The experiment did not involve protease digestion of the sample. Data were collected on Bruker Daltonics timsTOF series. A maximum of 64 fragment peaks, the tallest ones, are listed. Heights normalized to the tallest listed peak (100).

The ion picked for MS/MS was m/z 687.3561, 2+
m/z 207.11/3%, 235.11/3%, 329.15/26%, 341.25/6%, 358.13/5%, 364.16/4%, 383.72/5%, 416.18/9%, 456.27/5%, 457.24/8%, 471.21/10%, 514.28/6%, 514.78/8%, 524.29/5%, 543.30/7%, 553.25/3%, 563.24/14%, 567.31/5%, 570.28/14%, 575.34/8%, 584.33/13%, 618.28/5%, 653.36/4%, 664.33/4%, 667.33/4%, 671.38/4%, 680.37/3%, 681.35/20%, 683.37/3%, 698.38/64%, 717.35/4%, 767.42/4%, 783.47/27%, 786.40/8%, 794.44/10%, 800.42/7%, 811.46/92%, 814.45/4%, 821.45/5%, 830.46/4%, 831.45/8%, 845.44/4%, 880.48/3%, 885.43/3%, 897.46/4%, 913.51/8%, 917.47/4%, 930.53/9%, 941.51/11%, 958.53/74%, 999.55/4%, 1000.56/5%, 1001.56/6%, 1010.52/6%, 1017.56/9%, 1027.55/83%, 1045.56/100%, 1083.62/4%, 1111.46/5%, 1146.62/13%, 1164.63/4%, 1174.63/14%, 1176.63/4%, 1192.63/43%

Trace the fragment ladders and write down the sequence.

Neutral mass 1372.698 Da (precursor m/z 687.3561, 2+).

Stepping through the y ions from the C-terminus, beginning from water plus a proton (19.018):
y2 329.15: +310.13 = a mass that would fit F + Y
y3 416.18: +87.03 = S
y4 563.24: +147.06 = F
Final y -> MH+: 810.46 = a stretch that the mass alone does not identify

b series (read from the N-terminus; start 1.007, a proton):
b? 341.25: +340.24 = a stretch that the mass alone does not identify
b? 456.27: +115.02 = D
b? 584.33: +128.06 = Q
b? 698.38: +114.05 = N
b? 811.46: +113.08 = L/I
b? 958.53: +147.07 = F
b? 1045.56: +87.03 = S
b? 1192.63: +147.07 = F
Interval from the last b ion to the full peptide (MH+ less H2O): 163.06 = Y

Together the steps give <340.24>DQNLFSFY, with each open stretch written as its mass. L stands for leucine or isoleucine, which have the same mass.

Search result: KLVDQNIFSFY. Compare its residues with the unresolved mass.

340.24: KLV, 340.247 by calculation
Peptide mass: 1372.703 Da (calculated).

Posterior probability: 0.99
Identified fragments:
207.11	internal FS-CO
235.11	internal FS
329.15	y2+
341.25	b3+
358.13	internal DQN
416.18	y3+
456.27	b4+
471.21	internal DQNI
514.28	b9-H2O++
514.78	b9-NH3++
563.24	y4+
567.31	b5-NH3+
584.33	b5+
680.37	b6-H2O+
681.35	b6-NH3+
698.38	b6+
783.47	a7+
794.44	b7-NH3+
811.46	b7+
930.53	a8+
941.51	b8-NH3+
958.53	b8+
1017.56	a9+
1027.55	b9-H2O+
1045.56	b9+
1164.63	a10+
1174.63	b10-H2O+
1192.63	b10+